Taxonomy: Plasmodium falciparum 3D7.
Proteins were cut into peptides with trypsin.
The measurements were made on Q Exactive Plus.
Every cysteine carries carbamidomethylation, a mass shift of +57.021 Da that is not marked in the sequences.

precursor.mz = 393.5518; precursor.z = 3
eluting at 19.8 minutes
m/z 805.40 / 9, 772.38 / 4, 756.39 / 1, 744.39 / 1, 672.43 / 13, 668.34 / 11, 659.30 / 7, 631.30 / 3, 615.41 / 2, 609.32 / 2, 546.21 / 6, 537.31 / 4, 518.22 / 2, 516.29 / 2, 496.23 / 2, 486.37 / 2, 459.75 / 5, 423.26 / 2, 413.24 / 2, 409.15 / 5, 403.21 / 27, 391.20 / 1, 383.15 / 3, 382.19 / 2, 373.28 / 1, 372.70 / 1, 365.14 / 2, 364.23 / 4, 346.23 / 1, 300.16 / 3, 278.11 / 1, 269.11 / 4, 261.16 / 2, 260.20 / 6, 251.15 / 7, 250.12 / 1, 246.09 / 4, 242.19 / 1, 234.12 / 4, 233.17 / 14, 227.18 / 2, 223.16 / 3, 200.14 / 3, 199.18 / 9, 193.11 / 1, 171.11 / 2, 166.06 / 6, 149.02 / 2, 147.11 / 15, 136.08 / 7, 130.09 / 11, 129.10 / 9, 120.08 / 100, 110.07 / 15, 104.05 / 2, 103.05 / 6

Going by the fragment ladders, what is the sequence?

The precursor ion (m/z 393.5518, charge 3+) has a neutral mass of 1177.634 Da.

y series read C-terminus first; origin at water plus a proton (19.018):
y1 147.11: +128.09 = K
y2 260.20: +113.09 = L/I
y3 423.26: +163.06 = Y
y4 537.31: +114.05 = N
y5 668.34: +131.03 = M
y6 805.40: +137.06 = H
Gap between the last y ion and the whole peptide (MH+): 373.24 = an unread stretch

b ladder, starting at 1.007 for a proton, read from the N-terminus:
b2 261.16: +260.15 = a gap, perhaps F + L/I
b? 756.39: +495.23 = an unread stretch
MH+ - H2O - last b ion: 404.24 = an unread stretch

Joining the ladders at b 261.16 and y 805.40: 113.09 = L/I

Partial sequence: (260.15 Da)LHMNYLK. Read L as L or I.

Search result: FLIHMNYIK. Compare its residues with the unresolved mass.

260.15 = FL (calculated 260.152)
Total: 1177.632 Da calculated, 1177.634 Da from the precursor.

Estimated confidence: 0.99
Peak identities: 104.05 = immonium M; 110.07 = immonium H; 120.08 = immonium F; 129.10 = y1-H2O; 130.09 = y1-NH3; 136.08 = immonium Y; 147.11 = y1; 199.18 = internal-LI-CO; 223.16 = internal-IH-CO; 227.18 = internal-LI; 233.17 = a2; 242.19 = y2-H2O; 246.09 = internal-MN; 250.12 = internal-NY-CO; 251.15 = internal-IH; 260.20 = y2; 261.16 = b2; 269.11 = internal-HM; 278.11 = internal-NY; 364.23 = internal-LIH; 382.19 = internal-IHM; 383.15 = internal-HMN; 391.20 = internal-NYI; 403.21 = y6^2; 409.15 = internal-MNY; 423.26 = y3; 459.75 = y7^2; 496.23 = internal-IHMN; 516.29 = y8^2; 537.31 = y4; 546.21 = internal-HMNY; 668.34 = y5; 756.39 = b6; 805.40 = y6